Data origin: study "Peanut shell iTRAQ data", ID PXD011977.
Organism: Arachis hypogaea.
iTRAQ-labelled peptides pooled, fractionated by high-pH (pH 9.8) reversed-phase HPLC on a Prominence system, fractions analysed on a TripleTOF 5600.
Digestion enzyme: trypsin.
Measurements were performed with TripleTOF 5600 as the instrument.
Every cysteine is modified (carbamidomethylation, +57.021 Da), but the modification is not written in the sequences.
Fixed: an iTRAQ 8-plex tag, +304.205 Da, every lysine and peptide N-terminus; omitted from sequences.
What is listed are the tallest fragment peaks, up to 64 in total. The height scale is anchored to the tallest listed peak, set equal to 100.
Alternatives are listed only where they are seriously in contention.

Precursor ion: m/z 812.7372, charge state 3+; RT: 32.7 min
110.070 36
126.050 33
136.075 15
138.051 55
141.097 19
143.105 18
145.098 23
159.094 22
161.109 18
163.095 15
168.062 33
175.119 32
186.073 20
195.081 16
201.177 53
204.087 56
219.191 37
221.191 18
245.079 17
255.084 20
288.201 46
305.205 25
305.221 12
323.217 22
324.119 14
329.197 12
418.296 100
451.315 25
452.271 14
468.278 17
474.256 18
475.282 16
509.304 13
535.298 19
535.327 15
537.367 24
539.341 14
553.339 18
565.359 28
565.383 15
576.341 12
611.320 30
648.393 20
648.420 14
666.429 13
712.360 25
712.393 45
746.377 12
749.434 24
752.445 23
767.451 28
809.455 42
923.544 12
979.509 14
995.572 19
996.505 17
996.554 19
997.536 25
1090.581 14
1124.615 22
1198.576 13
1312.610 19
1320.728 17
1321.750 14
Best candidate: LFTTIDENSDGNLTHGELR
Conf.: 99%
Error: -13.8 ppm; Share of listed intensity explained: 34%; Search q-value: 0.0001; Precursor neutral mass: 2435.190 Da; Residues the ladder does not order: I5-D6, S9-D10, G11-L13, G16-E17
Annotation: 175.119 = y1, 288.201 = y2, 474.256 = y4, 611.320 = y5, 712.360 = y6, 996.505 = y9, 1198.576 = y11, 1312.610 = y12, 418.296 = b1, 565.359 = b2, 767.451 = b4, 995.572 = b6, 1124.615 = b7, 979.509 = y9-17, 648.393 = b3-18, 749.434 = b4-18, 537.367 = a2, 110.070 = imm(H)